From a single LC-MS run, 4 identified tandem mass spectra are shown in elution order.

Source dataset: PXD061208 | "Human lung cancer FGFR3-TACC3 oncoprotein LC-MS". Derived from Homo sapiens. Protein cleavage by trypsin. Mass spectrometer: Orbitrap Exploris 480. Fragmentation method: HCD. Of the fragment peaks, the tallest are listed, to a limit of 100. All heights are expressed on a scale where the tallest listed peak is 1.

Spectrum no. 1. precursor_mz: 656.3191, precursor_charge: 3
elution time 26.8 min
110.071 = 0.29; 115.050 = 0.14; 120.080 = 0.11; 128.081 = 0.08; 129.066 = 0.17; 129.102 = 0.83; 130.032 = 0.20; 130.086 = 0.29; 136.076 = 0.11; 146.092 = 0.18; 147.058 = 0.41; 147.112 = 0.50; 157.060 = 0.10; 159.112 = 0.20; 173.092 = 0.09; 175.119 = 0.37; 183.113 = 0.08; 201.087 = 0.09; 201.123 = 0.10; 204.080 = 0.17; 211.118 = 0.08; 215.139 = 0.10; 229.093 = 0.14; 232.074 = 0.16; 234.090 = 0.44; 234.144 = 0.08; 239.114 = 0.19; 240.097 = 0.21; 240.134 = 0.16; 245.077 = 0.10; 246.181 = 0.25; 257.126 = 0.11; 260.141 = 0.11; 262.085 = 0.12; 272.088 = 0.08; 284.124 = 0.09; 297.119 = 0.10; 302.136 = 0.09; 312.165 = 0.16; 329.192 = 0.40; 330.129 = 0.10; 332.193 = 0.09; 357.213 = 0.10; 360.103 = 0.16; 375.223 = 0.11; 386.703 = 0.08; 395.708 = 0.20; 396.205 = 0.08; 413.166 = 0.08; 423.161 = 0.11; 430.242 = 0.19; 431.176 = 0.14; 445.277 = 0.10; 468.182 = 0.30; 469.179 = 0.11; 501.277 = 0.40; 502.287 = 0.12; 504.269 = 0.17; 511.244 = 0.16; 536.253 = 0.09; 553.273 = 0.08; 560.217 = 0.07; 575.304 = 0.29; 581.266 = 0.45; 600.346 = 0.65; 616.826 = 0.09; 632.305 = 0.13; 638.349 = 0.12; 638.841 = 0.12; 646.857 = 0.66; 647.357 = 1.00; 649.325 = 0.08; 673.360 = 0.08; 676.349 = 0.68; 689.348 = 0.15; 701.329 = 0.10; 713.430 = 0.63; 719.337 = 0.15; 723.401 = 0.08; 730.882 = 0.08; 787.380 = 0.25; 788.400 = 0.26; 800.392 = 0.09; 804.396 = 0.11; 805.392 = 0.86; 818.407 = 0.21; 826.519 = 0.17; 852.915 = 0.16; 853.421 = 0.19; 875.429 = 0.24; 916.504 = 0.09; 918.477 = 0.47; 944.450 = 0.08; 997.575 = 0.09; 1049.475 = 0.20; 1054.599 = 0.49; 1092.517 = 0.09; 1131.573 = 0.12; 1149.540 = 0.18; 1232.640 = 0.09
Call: KKMEDSVGC[+71.0371]LETAEEVK (0.90)
Annotated peaks: 129.102 = b2^2, 130.086 = y1-NH3, 147.112 = y1, 246.181 = y2, 284.124 = int DSV-H2O, 302.136 = int DSV, 330.129 = int AEE, 357.213 = y3-H2O, 375.223 = y3, 431.176 = int EDSV, 504.269 = y4, 575.304 = y5, 632.305 = b5, 676.349 = y6, 701.329 = b6-H2O, 719.337 = b6, 787.380 = y7-H2O, 800.392 = b7-H2O, 805.392 = y7, 818.407 = b7, 875.429 = b8, 918.477 = y8, 1049.475 = b9, 1092.517 = y9, 1149.540 = y10
Probable co-eluting peptide: QQGGNIIVATPGR (2+), giving 175.119 = y1, 257.126 = b2, 329.192 = y3, 430.242 = y4, 501.277 = y5, 600.346 = y6, 713.430 = y7, 997.575 = y10, 1054.599 = y11

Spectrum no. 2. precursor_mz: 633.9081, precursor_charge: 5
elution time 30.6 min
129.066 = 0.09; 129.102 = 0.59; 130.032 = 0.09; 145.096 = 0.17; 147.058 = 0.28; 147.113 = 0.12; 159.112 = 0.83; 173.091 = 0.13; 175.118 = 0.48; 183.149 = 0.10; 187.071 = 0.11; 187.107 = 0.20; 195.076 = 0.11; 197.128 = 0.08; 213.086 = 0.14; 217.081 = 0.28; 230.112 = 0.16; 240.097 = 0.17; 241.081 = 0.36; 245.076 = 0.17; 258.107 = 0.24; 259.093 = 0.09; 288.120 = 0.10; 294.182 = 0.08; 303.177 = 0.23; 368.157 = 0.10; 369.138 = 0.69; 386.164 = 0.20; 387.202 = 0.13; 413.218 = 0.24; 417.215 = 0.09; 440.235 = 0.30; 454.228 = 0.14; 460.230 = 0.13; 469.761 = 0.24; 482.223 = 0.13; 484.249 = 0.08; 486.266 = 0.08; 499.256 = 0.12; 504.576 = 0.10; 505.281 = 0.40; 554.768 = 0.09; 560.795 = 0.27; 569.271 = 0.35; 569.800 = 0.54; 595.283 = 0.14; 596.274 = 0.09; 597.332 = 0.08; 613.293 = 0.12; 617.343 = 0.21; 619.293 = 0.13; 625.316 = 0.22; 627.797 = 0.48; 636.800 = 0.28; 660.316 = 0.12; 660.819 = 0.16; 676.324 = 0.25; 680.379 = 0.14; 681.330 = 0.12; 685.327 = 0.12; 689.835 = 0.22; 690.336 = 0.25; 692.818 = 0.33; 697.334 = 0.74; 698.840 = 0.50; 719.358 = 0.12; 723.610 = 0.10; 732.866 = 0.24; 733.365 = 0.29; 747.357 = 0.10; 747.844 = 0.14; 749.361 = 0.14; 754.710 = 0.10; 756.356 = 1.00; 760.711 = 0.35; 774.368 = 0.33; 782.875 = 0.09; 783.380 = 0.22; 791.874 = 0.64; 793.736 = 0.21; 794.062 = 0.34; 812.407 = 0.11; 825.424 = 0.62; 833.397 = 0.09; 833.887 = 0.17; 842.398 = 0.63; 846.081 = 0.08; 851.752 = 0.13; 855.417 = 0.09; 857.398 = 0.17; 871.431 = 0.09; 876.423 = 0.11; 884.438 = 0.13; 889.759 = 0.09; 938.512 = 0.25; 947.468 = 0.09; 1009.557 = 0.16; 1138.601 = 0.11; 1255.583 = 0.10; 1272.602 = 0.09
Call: QEQINC[+71.0371]VTREPLTADEEEALKQEHQR (0.90)
Annotated peaks: 145.096 = int TA-CO, 173.091 = int TA, 175.118 = y1, 187.071 = int AD, 217.081 = int DE-CO, 230.112 = a2, 240.097 = b2-H2O, 241.081 = b2-NH3, 245.076 = int DE, 258.107 = b2, 259.093 = int EE, 288.120 = int TAD, 303.177 = y2, 368.157 = b3-H2O, 369.138 = b3-NH3, 386.164 = b3, 413.218 = y6^2, 440.235 = y3, 469.761 = y7^2, 482.223 = b4-NH3, 484.249 = int TREP, 486.266 = int VTRE, 499.256 = b4, 504.576 = y12^3, 505.281 = y8^2, 560.795 = y9-H2O^2, 569.271 = y4, 569.800 = y9^2, 595.283 = b5-H2O, 596.274 = b5-NH3, 613.293 = b5, 625.316 = y10-H2O^2, 627.797 = b10-H2O^2, 636.800 = b10^2, 676.324 = b11-H2O^2, 685.327 = b11^2, 689.835 = y11-H2O^2, 690.336 = y11-NH3^2, 697.334 = y5, 698.840 = y11^2, 732.866 = b12-H2O^2, 733.365 = b12-NH3^2, 747.357 = y12-H2O^2, 747.844 = y12-NH3^2, 756.356 = y12^2, 760.711 = y19^3, 782.875 = y13-H2O^2, 783.380 = b13-H2O^2, 791.874 = y13^2, 793.736 = y20^3, 825.424 = y6, 833.397 = y14-H2O^2, 833.887 = y14-NH3^2, 842.398 = y14^2, 851.752 = y21^3, 876.423 = b15-H2O^2, 889.759 = y22^3, 938.512 = y7, 947.468 = y16^2, 1009.557 = y8, 1138.601 = y9, 1255.583 = b10-NH3, 1272.602 = b10

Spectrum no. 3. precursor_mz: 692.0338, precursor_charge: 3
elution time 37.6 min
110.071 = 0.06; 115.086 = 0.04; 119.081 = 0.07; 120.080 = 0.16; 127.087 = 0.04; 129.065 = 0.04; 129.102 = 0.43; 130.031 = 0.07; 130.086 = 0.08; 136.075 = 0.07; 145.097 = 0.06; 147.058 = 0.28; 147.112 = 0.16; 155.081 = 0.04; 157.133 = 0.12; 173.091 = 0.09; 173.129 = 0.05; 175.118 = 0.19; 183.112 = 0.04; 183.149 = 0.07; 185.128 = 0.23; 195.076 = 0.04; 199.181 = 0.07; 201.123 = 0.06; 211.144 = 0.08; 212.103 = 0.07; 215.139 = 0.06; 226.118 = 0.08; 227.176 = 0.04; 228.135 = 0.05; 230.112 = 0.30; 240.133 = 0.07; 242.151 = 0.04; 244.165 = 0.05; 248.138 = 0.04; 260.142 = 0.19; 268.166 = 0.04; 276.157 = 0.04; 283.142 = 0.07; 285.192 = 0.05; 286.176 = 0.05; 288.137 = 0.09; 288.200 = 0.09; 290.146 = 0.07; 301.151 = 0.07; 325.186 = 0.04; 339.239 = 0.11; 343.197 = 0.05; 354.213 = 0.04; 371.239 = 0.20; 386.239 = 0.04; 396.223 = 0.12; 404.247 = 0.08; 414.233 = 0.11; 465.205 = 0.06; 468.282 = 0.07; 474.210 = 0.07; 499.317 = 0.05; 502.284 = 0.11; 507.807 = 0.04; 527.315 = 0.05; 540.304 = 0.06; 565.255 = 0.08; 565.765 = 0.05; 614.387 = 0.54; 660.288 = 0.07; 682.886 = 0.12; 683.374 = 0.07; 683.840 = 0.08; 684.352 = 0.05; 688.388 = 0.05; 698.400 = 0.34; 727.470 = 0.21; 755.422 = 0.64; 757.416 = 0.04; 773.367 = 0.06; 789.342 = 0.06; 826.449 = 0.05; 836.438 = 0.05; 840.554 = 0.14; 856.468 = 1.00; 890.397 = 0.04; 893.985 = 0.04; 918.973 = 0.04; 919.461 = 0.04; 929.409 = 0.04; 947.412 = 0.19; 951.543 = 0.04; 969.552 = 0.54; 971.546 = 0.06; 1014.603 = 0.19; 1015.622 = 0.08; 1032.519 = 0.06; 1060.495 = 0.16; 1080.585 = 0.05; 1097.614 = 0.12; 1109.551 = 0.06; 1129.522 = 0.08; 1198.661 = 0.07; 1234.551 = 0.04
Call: C[+71.0371]IKDEETGLC[+71.0371]LLPLKEK (0.90)
Annotated peaks: 129.102 = y1-H2O, 130.086 = y1-NH3, 147.058 = a1, 147.112 = y1, 260.142 = a2, 276.157 = y2, 288.137 = b2, 339.239 = int PLK, 386.239 = y3-H2O, 404.247 = y3, 465.205 = b8-H2O^2, 468.282 = int PLKE, 474.210 = b8^2, 499.317 = y4-H2O, 507.807 = y8^2, 614.387 = y5, 727.470 = y6, 789.342 = b6, 840.554 = y7, 890.397 = b7, 893.985 = y15^2, 929.409 = b8-H2O, 947.412 = b8, 1014.603 = y8, 1060.495 = b9, 1234.551 = b10
Probable co-eluting peptide: LATQLTGPVMPVR (2+), giving 175.118 = y1, 185.128 = b2, 286.176 = b3, 371.239 = y3, 414.233 = b4, 527.315 = b5, 698.400 = y6, 755.422 = y7, 856.468 = y8, 969.552 = y9, 1097.614 = y10, 1198.661 = y11

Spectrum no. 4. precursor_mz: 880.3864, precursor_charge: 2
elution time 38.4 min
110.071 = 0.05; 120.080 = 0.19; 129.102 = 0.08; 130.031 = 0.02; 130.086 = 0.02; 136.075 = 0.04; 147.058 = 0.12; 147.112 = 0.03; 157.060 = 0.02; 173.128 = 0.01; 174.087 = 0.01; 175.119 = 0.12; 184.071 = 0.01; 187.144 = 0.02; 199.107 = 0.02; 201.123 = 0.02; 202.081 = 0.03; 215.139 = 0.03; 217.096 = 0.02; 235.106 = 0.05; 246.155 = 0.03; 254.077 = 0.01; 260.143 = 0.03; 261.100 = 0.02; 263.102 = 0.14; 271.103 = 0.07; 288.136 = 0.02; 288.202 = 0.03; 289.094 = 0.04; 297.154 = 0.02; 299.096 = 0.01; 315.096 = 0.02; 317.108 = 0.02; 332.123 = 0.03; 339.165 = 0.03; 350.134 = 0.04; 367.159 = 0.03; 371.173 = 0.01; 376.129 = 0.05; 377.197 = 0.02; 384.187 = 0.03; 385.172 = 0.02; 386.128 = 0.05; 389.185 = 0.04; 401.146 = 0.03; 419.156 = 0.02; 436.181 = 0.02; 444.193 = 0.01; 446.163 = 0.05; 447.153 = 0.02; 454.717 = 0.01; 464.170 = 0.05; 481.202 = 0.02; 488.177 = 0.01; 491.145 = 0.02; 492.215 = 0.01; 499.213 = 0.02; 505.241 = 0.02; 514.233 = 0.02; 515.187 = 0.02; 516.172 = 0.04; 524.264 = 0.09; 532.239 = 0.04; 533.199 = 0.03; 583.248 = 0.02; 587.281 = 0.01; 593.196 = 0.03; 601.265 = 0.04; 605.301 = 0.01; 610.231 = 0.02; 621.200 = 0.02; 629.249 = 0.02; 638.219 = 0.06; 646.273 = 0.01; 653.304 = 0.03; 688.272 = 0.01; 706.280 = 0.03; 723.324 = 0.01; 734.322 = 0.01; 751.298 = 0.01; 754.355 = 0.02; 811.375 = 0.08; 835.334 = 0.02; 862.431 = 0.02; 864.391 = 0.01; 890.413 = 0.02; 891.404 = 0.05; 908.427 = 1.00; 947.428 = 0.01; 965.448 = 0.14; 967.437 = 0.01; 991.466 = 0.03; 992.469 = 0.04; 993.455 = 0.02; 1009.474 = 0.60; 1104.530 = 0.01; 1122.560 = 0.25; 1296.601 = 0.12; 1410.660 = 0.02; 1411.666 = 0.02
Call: FDSNC[+71.0371]ITPGTEFMAR (0.90)
Annotated peaks: 120.080 = imm(F), 174.087 = int SN-CO, 175.119 = y1, 184.071 = int SN-H2O, 187.144 = int IT-CO, 199.107 = int TP, 202.081 = int SN, 215.139 = int IT, 235.106 = a2, 246.155 = y2, 260.143 = int C[+71.0371]I-CO, 261.100 = int NC[+71.0371]-CO, 263.102 = b2, 288.136 = int C[+71.0371]I, 289.094 = int NC[+71.0371], 299.096 = int DSN-H2O, 317.108 = int DSN, 332.123 = b3-H2O, 350.134 = b3, 371.173 = int C[+71.0371]IT-H2O, 376.129 = int SNC[+71.0371], 377.197 = y3, 385.172 = int PGTE, 389.185 = int C[+71.0371]IT, 436.181 = a4, 446.163 = b4-H2O, 447.153 = b4-NH3, 454.717 = y8^2, 464.170 = b4, 505.241 = y9^2, 524.264 = y4, 532.239 = int PGTEF, 610.231 = a5, 621.200 = b5-NH3, 638.219 = b5, 653.304 = y5, 751.298 = b6, 754.355 = y6, 811.375 = y7, 835.334 = b7-NH3, 890.413 = y8-H2O, 891.404 = y8-NH3, 908.427 = y8, 991.466 = y9-H2O, 992.469 = y9-H2O M+1, 1009.474 = y9, 1122.560 = y10, 1296.601 = y11, 1410.660 = y12, 1411.666 = y12 M+1